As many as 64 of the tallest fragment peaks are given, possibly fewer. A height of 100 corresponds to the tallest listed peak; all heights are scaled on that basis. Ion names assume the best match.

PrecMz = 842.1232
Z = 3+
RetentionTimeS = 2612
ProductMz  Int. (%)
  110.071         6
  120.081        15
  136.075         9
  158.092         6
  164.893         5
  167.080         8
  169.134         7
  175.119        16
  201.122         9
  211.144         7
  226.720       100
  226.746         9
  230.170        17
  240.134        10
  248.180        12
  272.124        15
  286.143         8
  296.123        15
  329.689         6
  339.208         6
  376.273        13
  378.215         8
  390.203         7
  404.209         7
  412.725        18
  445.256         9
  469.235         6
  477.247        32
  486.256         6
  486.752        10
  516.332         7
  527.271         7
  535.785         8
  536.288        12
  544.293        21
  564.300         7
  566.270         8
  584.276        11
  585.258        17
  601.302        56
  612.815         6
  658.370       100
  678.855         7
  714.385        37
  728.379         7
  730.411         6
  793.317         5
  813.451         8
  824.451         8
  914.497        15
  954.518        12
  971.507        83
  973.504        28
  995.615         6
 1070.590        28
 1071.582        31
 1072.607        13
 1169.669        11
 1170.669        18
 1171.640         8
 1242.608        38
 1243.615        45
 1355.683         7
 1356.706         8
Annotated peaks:
y1-17	158.09
y1	175.12
internal TV	201.12
whole tag	230.17
internal VGD	272.12
y2-17	286.14
y3	390.20
b2	445.26
y10-18(2+)	477.25
y10(2+)	486.26
a3	516.33
y5-17	527.27
y11(2+)	535.79
y5	544.29
y6-17	584.28
y6	601.30
b4	658.37
y7	714.39
y8	813.45
b6-18	824.45
y9	914.50
y10-17	954.52
b7	971.51
b8	1070.59
b8 M+1	1071.58
y12	1169.67
b10	1242.61
b10 M+1	1243.62
b11	1355.68
b11 M+1	1356.71
ID: (+229.16)-TNVNPSEVGDIVVGTVLGPGSQR (0.99)
Intensity explained: 61%; Bond coverage: 15 of 22; Taxon: Arabidopsis thaliana; Precursor neutral mass: 2523.348 Da

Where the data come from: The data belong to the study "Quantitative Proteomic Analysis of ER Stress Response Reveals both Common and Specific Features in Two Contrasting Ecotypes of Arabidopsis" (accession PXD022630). The sample was sourced from Arabidopsis thaliana. Conditions of this sample: material: whole seedlings. enzyme=trypsin. MS instrument: Q Exactive | fragmentation: HCD.